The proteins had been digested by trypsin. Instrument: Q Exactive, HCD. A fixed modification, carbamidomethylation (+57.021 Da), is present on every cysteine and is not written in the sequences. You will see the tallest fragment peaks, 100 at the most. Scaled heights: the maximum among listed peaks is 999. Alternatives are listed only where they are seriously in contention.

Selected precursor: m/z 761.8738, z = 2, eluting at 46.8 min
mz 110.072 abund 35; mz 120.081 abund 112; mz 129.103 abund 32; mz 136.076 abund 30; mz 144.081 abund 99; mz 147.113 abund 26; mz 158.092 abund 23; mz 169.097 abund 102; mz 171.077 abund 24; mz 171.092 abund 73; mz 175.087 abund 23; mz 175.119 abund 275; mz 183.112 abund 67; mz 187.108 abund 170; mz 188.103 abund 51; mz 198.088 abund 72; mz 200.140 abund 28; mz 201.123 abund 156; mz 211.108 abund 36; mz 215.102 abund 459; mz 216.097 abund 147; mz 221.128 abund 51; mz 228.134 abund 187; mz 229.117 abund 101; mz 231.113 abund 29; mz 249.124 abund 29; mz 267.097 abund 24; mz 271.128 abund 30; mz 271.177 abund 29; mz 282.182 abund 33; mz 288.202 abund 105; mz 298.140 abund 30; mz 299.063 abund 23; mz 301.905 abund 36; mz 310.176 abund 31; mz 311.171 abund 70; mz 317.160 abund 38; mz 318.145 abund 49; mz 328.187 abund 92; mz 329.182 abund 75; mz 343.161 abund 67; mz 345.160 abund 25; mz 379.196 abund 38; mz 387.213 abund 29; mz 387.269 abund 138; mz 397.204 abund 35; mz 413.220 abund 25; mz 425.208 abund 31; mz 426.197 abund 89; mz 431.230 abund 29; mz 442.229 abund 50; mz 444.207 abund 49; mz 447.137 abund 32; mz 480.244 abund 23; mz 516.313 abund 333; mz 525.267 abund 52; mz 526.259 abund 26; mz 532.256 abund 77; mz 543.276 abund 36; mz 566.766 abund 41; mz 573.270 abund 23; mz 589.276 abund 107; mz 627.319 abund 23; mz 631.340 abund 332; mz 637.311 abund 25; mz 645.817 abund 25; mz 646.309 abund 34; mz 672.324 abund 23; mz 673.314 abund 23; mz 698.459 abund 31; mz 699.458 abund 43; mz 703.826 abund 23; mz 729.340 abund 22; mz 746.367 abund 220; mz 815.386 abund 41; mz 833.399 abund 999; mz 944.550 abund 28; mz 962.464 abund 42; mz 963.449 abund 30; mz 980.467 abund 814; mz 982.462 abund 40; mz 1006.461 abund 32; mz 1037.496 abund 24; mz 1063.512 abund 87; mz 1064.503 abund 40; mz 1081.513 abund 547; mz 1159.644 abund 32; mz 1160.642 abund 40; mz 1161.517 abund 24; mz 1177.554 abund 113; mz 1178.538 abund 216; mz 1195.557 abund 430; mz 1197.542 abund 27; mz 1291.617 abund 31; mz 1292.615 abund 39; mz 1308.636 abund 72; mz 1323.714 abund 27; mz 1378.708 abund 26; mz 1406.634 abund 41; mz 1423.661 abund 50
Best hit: VDLNTFSDDEVLR
Certainty: 0.99
Also possible: none found
Modifications: none
Cleavages seen: 12 of 12
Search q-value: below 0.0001
Fragment annotation: imm. F at 120.081 | y1-NH3+ at 158.092 | y1+ at 175.119 | a2+ at 187.108 | int. NT-CO at 188.103 | int. NT-H2O at 198.088 | int. LN-CO at 200.140 | int. DL-CO at 201.123 | b2+ at 215.102 | int. NT at 216.097 | int. TF-CO at 221.128 | int. LN at 228.134 | int. DL at 229.117 | int. TF-H2O at 231.113 | int. TF at 249.124 | y2-NH3+ at 271.177 | y2+ at 288.202 | b3-H2O+ at 310.176 | int. LNT-H2O at 311.171 | b3+ at 328.187 | int. LNT at 329.182 | int. DLN at 343.161 | y3+ at 387.269 | b4+ at 442.229 | int. DLNT at 444.207 | int. SDDE at 447.137 | y4+ at 516.313 | b5-H2O+ at 525.267 | y9-H2O++ at 532.256 | b5+ at 543.276 | y10-H2O++ at 589.276 | y5+ at 631.340 | y11-H2O++ at 645.817 | y11-NH3++ at 646.309 | b6-NH3+ at 673.314 | y12-NH3++ at 703.826 | y6-NH3+ at 729.340 | y6+ at 746.367 | y7-H2O+ at 815.386 | y7+ at 833.399 | y8-H2O+ at 962.464 | y8-NH3+ at 963.449 | y8+ at 980.467 | y9-H2O+ at 1063.512 | y9+ at 1081.513 | y10-H2O+ at 1177.554 | y10-NH3+ at 1178.538 | y10+ at 1195.557 | y11-NH3+ at 1291.617 | y11-NH3+ 13C at 1292.615 | y11+ at 1308.636 | y12-NH3+ at 1406.634 | y12+ at 1423.661